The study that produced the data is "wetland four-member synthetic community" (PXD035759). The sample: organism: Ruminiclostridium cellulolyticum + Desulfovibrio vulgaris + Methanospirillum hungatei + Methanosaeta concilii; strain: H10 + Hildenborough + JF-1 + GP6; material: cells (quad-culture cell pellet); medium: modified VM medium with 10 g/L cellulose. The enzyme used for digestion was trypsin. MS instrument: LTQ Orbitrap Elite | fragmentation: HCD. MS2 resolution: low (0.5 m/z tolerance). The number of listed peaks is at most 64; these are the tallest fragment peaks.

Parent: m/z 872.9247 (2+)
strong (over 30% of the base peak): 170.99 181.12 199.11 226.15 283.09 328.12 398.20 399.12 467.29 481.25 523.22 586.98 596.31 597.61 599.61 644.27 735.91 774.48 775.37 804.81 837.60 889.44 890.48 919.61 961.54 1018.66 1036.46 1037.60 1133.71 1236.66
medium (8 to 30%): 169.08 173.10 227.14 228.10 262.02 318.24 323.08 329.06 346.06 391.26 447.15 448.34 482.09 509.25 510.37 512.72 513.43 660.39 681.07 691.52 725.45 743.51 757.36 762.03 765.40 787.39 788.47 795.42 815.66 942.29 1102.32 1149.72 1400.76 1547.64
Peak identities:
m/z 170.99: a2
m/z 181.12: b2-H2O
m/z 199.11: b2
m/z 318.24: a3
m/z 328.12: b3-H2O
m/z 346.06: b3
m/z 481.25: a4
m/z 509.25: b4
m/z 596.31: b5
m/z 691.52: y12-H2O²⁺ or b6-H2O
m/z 757.36: y7-NH3
m/z 774.48: y7
m/z 815.66: y14-H2O²⁺
m/z 889.44: y8
m/z 1036.46: y9
m/z 1149.72: y10
m/z 1236.66: y11
Top hit: PTFYSIFDGDNEIVK (0.99)
Modified residues: none
Precursor mass error: -0.4 ppm
Bonds covered: 7 of 14
Source protein: S-layer domain protein (Ccel_3397, B8I1Q0)
Organism: Ruminiclostridium cellulolyticum
Measured neutral mass: 1743.835 Da
Residues the ladder does not order: P1-T2, G9-K15